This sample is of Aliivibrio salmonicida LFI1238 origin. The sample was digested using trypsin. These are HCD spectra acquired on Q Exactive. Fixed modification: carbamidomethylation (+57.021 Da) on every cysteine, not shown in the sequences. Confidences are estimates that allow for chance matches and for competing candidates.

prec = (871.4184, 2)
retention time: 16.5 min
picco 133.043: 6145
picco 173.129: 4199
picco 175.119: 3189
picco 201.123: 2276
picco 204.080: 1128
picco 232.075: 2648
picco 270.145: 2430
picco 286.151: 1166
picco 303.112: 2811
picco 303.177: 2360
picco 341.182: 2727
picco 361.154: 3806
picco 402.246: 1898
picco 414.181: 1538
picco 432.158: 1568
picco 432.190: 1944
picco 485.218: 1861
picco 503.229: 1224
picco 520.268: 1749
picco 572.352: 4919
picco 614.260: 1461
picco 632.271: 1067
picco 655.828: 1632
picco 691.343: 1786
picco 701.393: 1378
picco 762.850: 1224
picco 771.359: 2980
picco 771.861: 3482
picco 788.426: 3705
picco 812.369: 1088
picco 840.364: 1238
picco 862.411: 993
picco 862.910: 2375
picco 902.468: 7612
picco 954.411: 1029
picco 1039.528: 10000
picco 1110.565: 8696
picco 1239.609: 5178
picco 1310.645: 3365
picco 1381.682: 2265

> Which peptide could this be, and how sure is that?
SLCAAEAHNSEGLVQR (prob. 99%)

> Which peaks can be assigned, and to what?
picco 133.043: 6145 [imm. C(cam)]
picco 173.129: 4199 [a2]
picco 175.119: 3189 [y1]
picco 201.123: 2276 [b2]
picco 204.080: 1128 [internal-CA-CO]
picco 232.075: 2648 [internal-CA]
picco 270.145: 2430 [unknown]
picco 286.151: 1166 [y2-NH3]
picco 303.112: 2811 [internal-CAA]
picco 303.177: 2360 [y2]
picco 341.182: 2727 [unknown]
picco 361.154: 3806 [b3]
picco 402.246: 1898 [y3]
picco 414.181: 1538 [b4-H2O]
picco 432.158: 1568 [internal-CAAE]
picco 432.190: 1944 [b4]
picco 485.218: 1861 [b5-H2O]
picco 503.229: 1224 [b5]
picco 520.268: 1749 [y9(2+)]
picco 572.352: 4919 [y5]
picco 614.260: 1461 [b12(2+)]
picco 632.271: 1067 [b6]
picco 655.828: 1632 [y12(2+)]
picco 691.343: 1786 [y13(2+)]
picco 701.393: 1378 [y6]
picco 762.850: 1224 [y14-NH3(2+)]
picco 771.359: 2980 [y14(2+)]
picco 771.861: 3482 [y14(2+) 13C]
picco 788.426: 3705 [y7]
picco 812.369: 1088 [a8]
picco 840.364: 1238 [b8]
picco 862.411: 993 [precursor-H2O(2+)]
picco 862.910: 2375 [precursor-NH3(2+)]
picco 902.468: 7612 [y8]
picco 954.411: 1029 [b9]
picco 1039.528: 10000 [y9]
picco 1110.565: 8696 [y10]
picco 1239.609: 5178 [y11]
picco 1310.645: 3365 [y12]
picco 1381.682: 2265 [y13]

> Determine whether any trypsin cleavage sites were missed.
It has none.